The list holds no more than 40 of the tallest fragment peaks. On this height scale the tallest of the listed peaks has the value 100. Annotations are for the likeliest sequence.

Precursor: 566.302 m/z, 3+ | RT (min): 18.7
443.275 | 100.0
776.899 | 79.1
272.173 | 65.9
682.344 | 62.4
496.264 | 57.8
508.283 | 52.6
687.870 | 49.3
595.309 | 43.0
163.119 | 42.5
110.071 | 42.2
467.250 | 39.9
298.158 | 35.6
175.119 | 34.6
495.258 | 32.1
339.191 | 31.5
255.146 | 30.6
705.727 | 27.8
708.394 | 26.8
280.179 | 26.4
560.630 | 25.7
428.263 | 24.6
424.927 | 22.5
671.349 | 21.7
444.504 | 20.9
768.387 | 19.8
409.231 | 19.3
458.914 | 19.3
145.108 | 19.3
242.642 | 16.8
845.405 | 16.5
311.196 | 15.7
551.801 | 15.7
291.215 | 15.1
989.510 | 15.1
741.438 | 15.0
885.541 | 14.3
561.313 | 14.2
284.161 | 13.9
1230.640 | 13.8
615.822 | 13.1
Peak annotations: [(110.071, "imm H"), (145.108, "tag ion"), (175.119, "y1"), (255.146, "y2-NH3"), (272.173, "y2"), (298.158, "b4^2+"), (311.196, "a2"), (339.191, "b2"), (467.250, "b3"), (551.801, "y8^2+"), (560.630, "prec-NH3^3+"), (595.309, "b4"), (671.349, "y10-NH3^2+")]
ID: [iTRAQ4plex]-HGQQC[Carbamidomethyl]LK[iTRAQ4plex]MPGPR - moderate, 75%; alternatively [iTRAQ4plex]-HGQQLC[Carbamidomethyl]K[iTRAQ4plex]MPGPR - very weak, 15%
These differ by one swap of neighbours.
Measured neutral mass: 1695.884 Da

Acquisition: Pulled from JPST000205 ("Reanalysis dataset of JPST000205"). The sample derives from Homo sapiens. Sample details: strain: HCT116; material: cells; health: colorectal cancer; itraq mix: metastatic clone (116, 117) vs non-metastatic parent clone (114, 115). Digestion was done with trypsin. The mass spectrometer was LTQ Orbitrap Velos.